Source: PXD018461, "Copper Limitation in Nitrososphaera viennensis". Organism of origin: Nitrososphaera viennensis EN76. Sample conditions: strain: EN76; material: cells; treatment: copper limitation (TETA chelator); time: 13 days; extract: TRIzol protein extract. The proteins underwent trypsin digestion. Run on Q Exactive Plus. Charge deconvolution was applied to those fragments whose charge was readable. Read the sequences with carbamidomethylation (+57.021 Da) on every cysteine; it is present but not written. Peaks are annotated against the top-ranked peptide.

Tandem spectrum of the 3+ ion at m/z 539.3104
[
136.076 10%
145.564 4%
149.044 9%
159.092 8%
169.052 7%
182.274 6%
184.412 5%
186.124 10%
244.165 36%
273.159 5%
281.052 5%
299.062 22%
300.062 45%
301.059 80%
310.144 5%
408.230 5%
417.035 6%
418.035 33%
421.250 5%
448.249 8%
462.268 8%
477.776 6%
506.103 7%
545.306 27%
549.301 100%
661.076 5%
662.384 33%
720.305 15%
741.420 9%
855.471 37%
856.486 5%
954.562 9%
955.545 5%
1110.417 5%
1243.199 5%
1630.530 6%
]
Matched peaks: y5 (549.301) | b8 (855.471) | y6 (662.384) | b5 (545.306) | b2 (186.124) | immonium Y (136.076) | b7 (741.420) | y4 (462.268) | b4 (448.249) | b9^2+ (477.776) | b5^2+ (273.159)
Top hit: KGVYPPVNVLSSLSR (0.99)
Modifications: none | Chemical formula: C73H122N20O21 | Explained intensity: 42% | Bond coverage: 8 of 14 | Organism: Nitrososphaera viennensis | Observed mass: 1614.909 Da | Stretches of unproven order: K1-G2, V3-Y4, P6-V7, S12-R15